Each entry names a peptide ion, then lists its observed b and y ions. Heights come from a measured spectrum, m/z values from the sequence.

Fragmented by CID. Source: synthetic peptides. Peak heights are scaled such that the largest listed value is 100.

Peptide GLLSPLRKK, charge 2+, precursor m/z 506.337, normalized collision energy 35
147.113	2	y_1
171.113	10	b_2
275.208	3	y_2
284.197	15	b_3
321.227	20	y_5^2+
364.742	35	y_6^2+
371.229	17	b_4
421.285	56	y_7^2+
431.309	4	y_3
433.285	5	b_8^2+
468.282	2	b_5
477.827	2	y_8^2+
544.393	4	y_4
641.446	100	y_5
728.478	72	y_6
737.467	7	b_7
841.562	17	y_7
865.562	35	b_8

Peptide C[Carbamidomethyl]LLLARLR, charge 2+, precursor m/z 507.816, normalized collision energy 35
175.119	47	y_1
274.122	68	b_2
288.203	26	y_2
364.218	5	b_6^2+
371.258	26	y_6^2+
387.206	100	b_3
420.760	5	b_7^2+
427.800	21	y_7^2+
444.304	32	y_3
515.341	21	y_4
628.425	47	y_5
727.428	42	b_6
741.509	42	y_6
840.512	63	b_7

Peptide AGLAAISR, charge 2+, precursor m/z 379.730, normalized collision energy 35
129.066	2	b_2
175.119	14	y_1
242.150	37	b_3
262.151	27	y_2
313.187	55	b_4
315.700	57	y_6^2+
344.211	3	y_7^2+
375.235	25	y_3
384.224	3	b_5
446.272	100	y_4
497.308	19	b_6
517.309	86	y_5
584.340	5	b_7
630.393	7	y_6
687.415	3	y_7

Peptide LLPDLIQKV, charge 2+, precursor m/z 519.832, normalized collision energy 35
227.175	13	b_2
406.747	100	y_7^2+
461.292	7	b_8^2+
552.339	2	b_5
665.423	2	b_6
793.482	4	b_7
812.488	40	y_7
921.577	2	b_8

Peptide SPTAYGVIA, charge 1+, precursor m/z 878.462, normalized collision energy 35
520.240	7	b_5
522.292	3	y_5
577.262	6	b_6
593.329	1	y_6
676.330	100	b_7
694.377	5	y_7
789.414	96	b_8
791.430	2	y_8

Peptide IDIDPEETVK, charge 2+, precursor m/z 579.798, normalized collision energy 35
229.118	35	b_2
342.202	11	b_3
347.229	3	y_3
351.687	9	y_6^2+
457.229	45	b_4
465.743	15	y_8^2+
476.271	2	y_4
523.256	1	y_9^2+
605.314	2	y_5
683.325	1	b_6
702.367	100	y_6
812.367	3	b_7
817.394	71	y_7
930.478	79	y_8
1012.483	4	b_9
1045.505	13	y_9

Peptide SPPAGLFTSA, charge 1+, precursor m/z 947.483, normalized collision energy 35
353.182	3	b_4
410.203	5	b_5
425.203	1	y_4
523.287	55	b_6
538.287	2	y_5
595.309	4	y_6
666.346	5	y_7
670.356	97	b_7
763.398	100	y_8
771.404	90	b_8
858.436	90	b_9
860.451	17	y_9

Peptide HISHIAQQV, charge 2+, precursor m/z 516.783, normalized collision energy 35
246.145	7	y_2
251.150	5	b_2
330.185	1	b_6^2+
338.182	2	b_3
374.203	3	y_3
394.214	12	b_7^2+
445.241	5	y_4
458.243	100	b_8^2+
475.241	3	b_4
558.325	2	y_5
588.325	14	b_5
659.362	15	b_6
782.416	9	y_7
787.421	21	b_7
895.500	2	y_8

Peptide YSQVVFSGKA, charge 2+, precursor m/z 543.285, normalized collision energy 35
218.150	3	y_2
251.103	14	b_2
275.171	12	y_3
304.674	1	y_6^2+
354.208	2	y_7^2+
362.203	43	y_4
379.161	22	b_3
418.237	25	y_8^2+
478.230	52	b_4
498.761	55	b_9^2+
509.272	93	y_5
577.298	64	b_5
608.340	100	y_6
707.409	80	y_7
724.366	43	b_6
811.398	12	b_7
835.467	54	y_8
868.420	6	b_8
922.499	14	y_9
996.515	3	b_9

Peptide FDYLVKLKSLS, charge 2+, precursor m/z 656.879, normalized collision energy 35
219.134	4	y_2
263.103	11	b_2
306.166	3	y_3
338.224	2	y_6^2+
387.758	2	y_7^2+
426.166	35	b_3
434.261	13	y_4
440.252	3	b_7^2+
444.300	4	y_8^2+
504.300	5	b_8^2+
525.832	92	y_9^2+
539.250	34	b_4
547.345	43	y_5
583.345	25	y_10^2+
604.358	100	b_10^2+
638.318	79	b_5
675.440	42	y_6
766.413	4	b_6
774.508	42	y_7
879.497	20	b_7
887.592	18	y_8
1007.592	22	b_8
1050.656	9	y_9
1094.625	10	b_9
1165.683	2	y_10